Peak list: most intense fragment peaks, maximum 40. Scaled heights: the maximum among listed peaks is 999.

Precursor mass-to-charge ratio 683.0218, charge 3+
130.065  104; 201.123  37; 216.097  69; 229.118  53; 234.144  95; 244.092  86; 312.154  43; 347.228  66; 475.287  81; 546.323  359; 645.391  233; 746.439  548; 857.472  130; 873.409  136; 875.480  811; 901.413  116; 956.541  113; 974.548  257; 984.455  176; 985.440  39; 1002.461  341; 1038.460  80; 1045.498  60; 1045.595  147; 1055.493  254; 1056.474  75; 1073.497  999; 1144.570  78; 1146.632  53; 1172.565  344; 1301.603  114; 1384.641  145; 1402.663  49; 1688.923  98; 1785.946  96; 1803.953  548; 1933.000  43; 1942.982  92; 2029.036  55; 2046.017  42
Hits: {"NEDLRSWTAVETVAQISK": "99%"}
Formula: C88H143N25O31
Calculated mass: 2046.0382 Da
Intensity explained: 90%
Bonds covered: 13 of 17
Precursor neutral mass: 2046.044 Da
Stretches of unproven order: L4-W7, S17-K18
Peak assignments: 234.144 y_2, 347.228 y_3, 475.287 y_4, 546.323 y_5, 645.391 y_6, 746.439 y_7, 875.480 y_8, 974.548 y_9, 1146.632 y_11, 1688.923 y_15, 1803.953 y_16, 1933.000 y_17, 244.092 b_2, 901.413 b_7, 1002.461 b_8, 1073.497 b_9, 1172.565 b_10, 1301.603 b_11, 1402.663 b_12, 857.472 y_8-H2O, 956.541 y_9-H2O, 1785.946 y_16-H2O, 984.455 b_8-H2O, 985.440 b_8-NH3, 1055.493 b_9-H2O, 1056.474 b_9-NH3, 1384.641 b_12-H2O, 216.097 a_2, 1045.498 a_9, 1144.570 a_10, 201.123 TV internal, 229.118 DL internal

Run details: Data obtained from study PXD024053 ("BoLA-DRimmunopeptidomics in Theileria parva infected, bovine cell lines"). Sampled organism(s): Bos taurus. Digestion protocol: none (no protease).